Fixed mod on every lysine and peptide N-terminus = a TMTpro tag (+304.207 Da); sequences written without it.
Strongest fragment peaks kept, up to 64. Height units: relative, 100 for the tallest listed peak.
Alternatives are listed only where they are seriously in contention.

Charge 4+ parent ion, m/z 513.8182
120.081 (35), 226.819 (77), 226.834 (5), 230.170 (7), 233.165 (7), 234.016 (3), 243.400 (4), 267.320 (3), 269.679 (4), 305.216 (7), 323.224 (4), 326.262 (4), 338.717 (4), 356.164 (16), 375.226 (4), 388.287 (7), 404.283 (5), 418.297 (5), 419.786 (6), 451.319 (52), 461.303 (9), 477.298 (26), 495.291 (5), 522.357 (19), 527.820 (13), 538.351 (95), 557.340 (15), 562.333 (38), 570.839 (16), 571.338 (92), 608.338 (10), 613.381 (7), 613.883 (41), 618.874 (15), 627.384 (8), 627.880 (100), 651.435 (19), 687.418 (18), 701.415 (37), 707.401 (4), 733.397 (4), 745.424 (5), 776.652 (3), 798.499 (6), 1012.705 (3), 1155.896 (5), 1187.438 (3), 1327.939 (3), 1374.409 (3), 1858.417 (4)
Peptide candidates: {"TKDTSLFISK": 0.99}
Mods: only the fixed ones
Molecular formula: C75[13C]21H161N15[15N]6O26
Calculated monoisotopic mass: 2051.2448 Da
Mass error: -0.6 ppm
Explained intensity: 62%
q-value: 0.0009
Precursor neutral mass: 2051.244 Da
Residues the ladder does not order: T1-K2
Labelled peaks:
451.319  y(1)
538.351  y(2)
269.679  y(2)++
651.435  y(3)
798.499  y(4)
419.786  b(2)++
477.298  b(3)++
527.820  b(4)++
571.338  b(5)++
627.880  b(6)++
701.415  b(7)++
562.333  b(5)-H2O++
618.874  b(6)-H2O++
120.081  immonium F
305.216  whole tag

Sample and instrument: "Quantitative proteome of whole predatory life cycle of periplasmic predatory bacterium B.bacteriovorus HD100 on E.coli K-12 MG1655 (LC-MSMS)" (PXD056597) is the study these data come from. Source organism: Bdellovibrio bacteriovorus HD100. Conditions of this sample: strain: HD100 and K-12 MG1655; material: cell pellet; genotype: wild type; medium: Ca/HEPES buffer. Digestion enzyme: trypsin. Mass spectrometer: Orbitrap Fusion Lumos.